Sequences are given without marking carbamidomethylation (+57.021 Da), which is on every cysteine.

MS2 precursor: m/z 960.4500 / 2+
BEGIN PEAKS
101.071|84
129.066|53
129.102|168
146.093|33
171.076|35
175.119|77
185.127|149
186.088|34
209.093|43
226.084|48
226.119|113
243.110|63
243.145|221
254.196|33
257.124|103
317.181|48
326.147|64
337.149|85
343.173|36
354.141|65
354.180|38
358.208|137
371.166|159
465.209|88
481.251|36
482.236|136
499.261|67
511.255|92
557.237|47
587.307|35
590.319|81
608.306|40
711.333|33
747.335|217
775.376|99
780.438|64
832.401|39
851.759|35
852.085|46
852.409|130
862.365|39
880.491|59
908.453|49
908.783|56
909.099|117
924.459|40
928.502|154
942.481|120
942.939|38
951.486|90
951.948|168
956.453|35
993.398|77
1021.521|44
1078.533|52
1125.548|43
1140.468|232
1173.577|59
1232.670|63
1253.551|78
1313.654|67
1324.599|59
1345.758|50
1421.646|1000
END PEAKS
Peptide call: AGQNKPAIFMDCGFHAR
Confidence: 0.99
Competing matches: none in contention
Modifications: only the fixed ones
Precursor error: -4.0 ppm
Explained intensity: 58%
Backbone bonds with an ion: 12 of 16
Source protein: Carboxypeptidase B (CPB1, P15086)
Position in protein: 162-178
Species: Homo sapiens
Observed mass: 1918.885 Da
Fragment assignments: 101.071: a2; 129.066: b2; 175.119: y1; 185.127: int AI; 186.088: int GQ; 243.110: int QN; 243.145: int NK; 257.124: b3; 343.173: a4; 354.141: b4-NH3; 371.166: b4; 481.251: b5-H2O; 482.236: b5-NH3; 499.261: b5; 587.307: y5; 711.333: y12++; 747.335: y6; 775.376: y13++; 780.438: b8; 832.401: y14++; 862.365: y7; 951.948: p-NH3++; 993.398: y8; 1140.468: y9; 1173.577: b11; 1253.551: y10; 1324.599: y11; 1421.646: y12

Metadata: The sample was taken from Homo sapiens. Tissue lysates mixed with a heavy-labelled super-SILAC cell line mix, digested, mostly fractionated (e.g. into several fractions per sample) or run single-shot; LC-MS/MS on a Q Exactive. Protease used: trypsin. The technique used to fragment the peptides was HCD.